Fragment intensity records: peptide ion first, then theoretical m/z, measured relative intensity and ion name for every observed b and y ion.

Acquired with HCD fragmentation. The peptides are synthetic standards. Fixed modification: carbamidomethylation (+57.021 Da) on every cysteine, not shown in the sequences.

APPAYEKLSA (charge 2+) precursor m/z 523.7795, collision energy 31
169.097 65 b_2
177.087 11 y_2
266.150 7 b_3
337.187 4 b_4
391.208 3 y_7^2+
418.266 11 y_4
439.735 34 y_8^2+
479.256 5 b_9^2+
488.261 100 y_9^2+
547.309 7 y_5
710.372 11 y_6
781.409 11 y_7
878.462 92 y_8

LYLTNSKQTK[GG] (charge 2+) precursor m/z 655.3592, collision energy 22
261.156 40 y_1
277.155 85 b_2
362.203 20 y_2
390.239 31 b_3
460.743 6 y_7^2+
490.262 6 y_3
491.286 17 b_4
517.285 82 y_8^2+
598.817 36 y_9^2+
605.329 5 b_5
618.357 13 y_4
692.361 4 b_6
705.389 27 y_5
819.432 44 y_6
820.456 13 b_7
920.480 100 y_7
948.515 17 b_8
1033.564 75 y_8
1049.563 30 b_9
1196.627 4 y_9

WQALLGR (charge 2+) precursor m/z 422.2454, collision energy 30
175.119 5 y_1
232.140 7 y_2
315.145 11 b_2
345.224 10 y_3
386.182 4 b_3
458.309 18 y_4
529.346 100 y_5
657.404 34 y_6

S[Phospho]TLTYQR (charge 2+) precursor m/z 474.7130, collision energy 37
175.119 18 y_1
269.053 2 b_2
303.178 10 y_2
466.241 29 y_3
567.289 100 y_4
680.373 23 y_5
781.420 6 y_6

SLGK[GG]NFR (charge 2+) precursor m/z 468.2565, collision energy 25
175.119 4 y_1
201.123 29 b_2
258.145 3 b_3
322.187 4 y_2
339.688 8 y_4^2+
368.198 47 y_5^2+
424.741 19 y_6^2+
436.230 16 y_3
500.283 4 b_4
678.368 10 y_4
735.390 100 y_5
761.394 1 b_6

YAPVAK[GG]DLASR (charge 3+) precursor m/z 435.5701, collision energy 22
235.108 19 b_2
262.151 3 y_2
333.188 10 y_3
402.222 3 y_6^2+
437.741 4 y_7^2+
446.272 4 y_4
487.275 3 y_8^2+
502.266 1 b_5
535.801 100 y_9^2+
561.299 6 y_5
571.320 7 y_10^2+
803.437 1 y_6
874.474 5 y_7
973.543 1 y_8

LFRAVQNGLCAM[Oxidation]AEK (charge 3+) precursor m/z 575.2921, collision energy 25
147.113 6 y_1
261.160 2 b_2
276.155 3 y_2
283.136 1 y_5^2+
294.187 2 b_5^2+
347.193 5 y_3
358.216 6 b_6^2+
363.151 18 y_6^2+
415.238 6 b_7^2+
417.261 2 b_3
419.694 5 y_7^2+
443.748 25 b_8^2+
448.204 1 y_8^2+
488.298 2 b_4
494.228 6 y_4
500.290 5 b_9^2+
505.226 3 y_9^2+
565.265 27 y_5
580.306 1 b_10^2+
587.366 15 b_5
615.824 1 b_11^2+
715.425 14 b_6
725.296 100 y_6
732.358 6 y_13^2+
805.893 5 y_14^2+
829.468 7 b_7
838.380 11 y_7
886.489 35 b_8
895.401 11 y_8
999.573 10 b_9
1009.444 10 y_9

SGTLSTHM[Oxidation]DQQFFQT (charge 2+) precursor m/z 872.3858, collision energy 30
120.066 5 y_1
246.108 9 b_3
248.124 57 y_2
359.193 10 b_4
395.193 18 y_3
537.730 16 b_10^2+
601.759 100 b_11^2+
670.320 8 y_5
675.293 64 b_12^2+
684.331 21 b_7
831.367 10 b_8
946.393 25 b_9
1074.452 37 b_10
1202.511 74 b_11
1349.579 62 b_12
1496.647 37 b_13

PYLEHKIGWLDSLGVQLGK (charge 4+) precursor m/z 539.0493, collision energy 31
147.113 7 y_1
204.134 13 y_2
261.123 12 b_2
272.676 4 y_5^2+
317.218 15 y_3
357.729 6 y_7^2+
374.207 4 b_3
445.277 17 y_4
451.571 9 b_11^3+
480.582 10 b_12^3+
518.277 4 b_13^3+
537.284 3 b_14^3+
544.345 10 y_5
562.798 9 b_9^2+
601.367 100 y_6
619.340 10 b_10^2+
640.309 5 b_5
669.695 3 b_18^3+
676.854 16 b_11^2+
693.393 5 y_13^2+
714.451 10 y_7
720.370 29 b_12^2+
768.404 4 b_6
801.483 10 y_8
805.422 7 b_14^2+
881.488 3 b_7
916.510 3 y_9

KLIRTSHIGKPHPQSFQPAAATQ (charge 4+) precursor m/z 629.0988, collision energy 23
147.076 45 y_1
248.124 45 y_2
319.161 6 y_3
390.198 2 y_4
418.759 2 b_7^2+
475.301 3 b_8^2+
558.288 3 y_6
610.016 2 b_16^3+
652.702 55 b_17^3+
684.915 9 b_12^2+
685.053 9 b_18^3+
708.732 61 b_19^3+
732.411 100 b_20^3+
756.090 71 b_21^3+
789.773 31 b_22^3+
833.415 3 y_8
914.521 5 b_16^2+
978.550 24 b_17^2+
1098.113 3 b_20^2+
1133.632 1 b_21^2+

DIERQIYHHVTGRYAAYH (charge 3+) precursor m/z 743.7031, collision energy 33
156.077 100 y_1
229.118 4 b_2
319.140 10 y_2
390.177 2 y_3
461.214 1 y_4
514.262 9 b_4
528.267 7 b_8^2+
587.791 15 y_10^2+
596.797 14 b_9^2+
642.321 3 b_5
646.331 6 b_10^2+
656.321 3 y_11^2+
755.405 8 b_6
803.416 3 b_13^2+
837.400 3 y_7
858.424 1 y_14^2+
884.948 2 b_14^2+
918.468 14 b_7
920.466 5 b_15^2+
938.448 22 y_8
955.985 12 b_16^2+
1037.516 35 y_9
1055.527 27 b_8
1057.538 4 y_17^2+
1174.575 5 y_10